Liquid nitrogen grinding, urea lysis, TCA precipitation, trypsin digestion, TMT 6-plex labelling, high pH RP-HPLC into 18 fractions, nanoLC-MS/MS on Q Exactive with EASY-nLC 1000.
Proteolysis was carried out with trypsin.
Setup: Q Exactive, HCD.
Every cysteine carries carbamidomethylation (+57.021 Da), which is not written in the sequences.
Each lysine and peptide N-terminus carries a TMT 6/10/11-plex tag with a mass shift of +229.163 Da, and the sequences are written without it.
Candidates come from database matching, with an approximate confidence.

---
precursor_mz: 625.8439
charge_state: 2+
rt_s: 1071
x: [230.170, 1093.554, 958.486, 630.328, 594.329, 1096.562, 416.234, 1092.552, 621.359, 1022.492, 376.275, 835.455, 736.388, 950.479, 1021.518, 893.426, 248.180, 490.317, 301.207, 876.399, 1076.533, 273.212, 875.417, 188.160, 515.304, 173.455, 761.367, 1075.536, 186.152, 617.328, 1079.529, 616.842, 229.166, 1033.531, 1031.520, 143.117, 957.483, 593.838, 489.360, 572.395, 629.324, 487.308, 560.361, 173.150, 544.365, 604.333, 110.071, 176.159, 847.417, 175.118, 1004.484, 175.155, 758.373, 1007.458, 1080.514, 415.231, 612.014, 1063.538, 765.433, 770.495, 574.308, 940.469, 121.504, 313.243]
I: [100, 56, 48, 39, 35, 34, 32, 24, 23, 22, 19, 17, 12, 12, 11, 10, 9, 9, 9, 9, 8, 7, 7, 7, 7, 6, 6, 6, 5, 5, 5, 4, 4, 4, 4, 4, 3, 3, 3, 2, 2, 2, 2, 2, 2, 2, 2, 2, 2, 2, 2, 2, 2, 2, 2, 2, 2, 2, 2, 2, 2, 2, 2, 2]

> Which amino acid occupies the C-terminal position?
Residue: lysine (K).

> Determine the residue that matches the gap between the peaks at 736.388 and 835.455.
Delta = 99.067; match: valine (V) (residue mass 99.068).

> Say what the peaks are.
376.275 → y1 +K
490.317 → y2 +N
621.359 → y3 +M
736.388 → y4 +D
835.455 → y5 +V
950.479 → y6 +D
301.207 → b1 +A
416.234 → b2 +D
515.304 → b3 +V
630.328 → b4 +D
761.367 → b5 +M
875.417 → b6 +N
604.333 → y3-NH3
273.212 → a1
487.308 → a3
847.417 → a6
616.842 → precursor-H2O^2
617.328 → precursor-NH3^2
230.170 → whole tag

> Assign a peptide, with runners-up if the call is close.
{"ADVDMNK": "99%"}

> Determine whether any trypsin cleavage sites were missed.
No missed cleavages.

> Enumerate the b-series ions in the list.
b1, b2, b3, b4, b5 and b6.

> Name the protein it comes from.
Small ribosomal subunit protein uS13z/uS13y/uS13x (RPS18A, P34788), residues 48 to 54; the same sequence is also encoded elsewhere (other genes: 3).